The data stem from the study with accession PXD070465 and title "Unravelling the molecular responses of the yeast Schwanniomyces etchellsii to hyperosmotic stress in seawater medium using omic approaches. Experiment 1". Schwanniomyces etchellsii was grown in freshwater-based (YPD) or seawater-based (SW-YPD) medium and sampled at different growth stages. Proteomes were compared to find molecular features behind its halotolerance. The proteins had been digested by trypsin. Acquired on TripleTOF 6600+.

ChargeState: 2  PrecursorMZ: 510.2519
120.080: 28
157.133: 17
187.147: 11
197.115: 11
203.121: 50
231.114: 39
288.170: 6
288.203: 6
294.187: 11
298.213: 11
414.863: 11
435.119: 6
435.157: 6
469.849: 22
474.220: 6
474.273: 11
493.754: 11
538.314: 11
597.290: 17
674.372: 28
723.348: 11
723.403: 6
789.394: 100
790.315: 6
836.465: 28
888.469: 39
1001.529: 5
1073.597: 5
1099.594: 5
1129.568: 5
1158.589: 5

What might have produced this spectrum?
1. MVDAEWIR	0.99

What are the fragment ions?
y2 = 288.20, y3 = 474.27, y5 = 674.37, y6 = 789.39, y7 = 888.47, b2 = 231.11, a2 = 203.12

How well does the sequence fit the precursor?
The error is -1.3 ppm relative to the theoretical m/z of 510.2526.

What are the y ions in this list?
y2, y3, y5, y6 and y7.

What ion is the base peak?
That's y6 at m/z 789.394, in other words the last 6 residues (DAEWIR), charge 1+.

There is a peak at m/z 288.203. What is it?
Assignment for m/z 288.203: y2, i.e. the last 2 residues (IR), charge 1+.